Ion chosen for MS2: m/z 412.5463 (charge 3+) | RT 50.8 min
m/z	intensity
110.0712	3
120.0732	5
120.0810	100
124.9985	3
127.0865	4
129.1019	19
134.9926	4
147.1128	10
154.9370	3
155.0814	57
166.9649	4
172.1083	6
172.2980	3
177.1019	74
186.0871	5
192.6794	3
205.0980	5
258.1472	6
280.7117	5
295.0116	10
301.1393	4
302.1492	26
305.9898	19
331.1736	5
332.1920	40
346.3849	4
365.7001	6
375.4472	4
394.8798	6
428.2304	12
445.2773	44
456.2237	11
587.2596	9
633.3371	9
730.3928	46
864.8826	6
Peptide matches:
1. GFPGFPGMLGQK (99%)
Modifications: none
Chemical formula: C58H86N14O14S
Monoisotopic mass: 1234.6169 Da
Precursor error: +0.2 ppm
Source protein: Acetylcholinesterase collagenic tail peptide (COLQ, Q9Y215)
Residues whose order the peaks leave open: G1-F2, G4-F5, G7-M8, G10-Q11
Fragment ions:
110.0712	3	n/a
120.0732	5	n/a
120.0810	100	Imm-F
124.9985	3	n/a
127.0865	4	int(PG-CO)
129.1019	19	y1-H2O
134.9926	4	n/a
147.1128	10	y1
154.9370	3	n/a
155.0814	57	int(PG)
166.9649	4	n/a
172.1083	6	n/a
172.2980	3	n/a
177.1019	74	a2
186.0871	5	int(GQ)
192.6794	3	n/a
205.0980	5	b2
258.1472	6	y2-NH3
280.7117	5	n/a
295.0116	10	n/a
301.1393	4	n/a
302.1492	26	b3
305.9898	19	n/a
331.1736	5	n/a
332.1920	40	y3
346.3849	4	n/a
365.7001	6	y7^2
375.4472	4	n/a
394.8798	6	n/a
428.2304	12	n/a
445.2773	44	y4
456.2237	11	int(PGFPG)
587.2596	9	n/a
633.3371	9	y6
730.3928	46	y7
864.8826	6	n/a

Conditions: The sample is from Homo sapiens. enzyme=trypsin. Spectra were acquired by HCD fragmentation.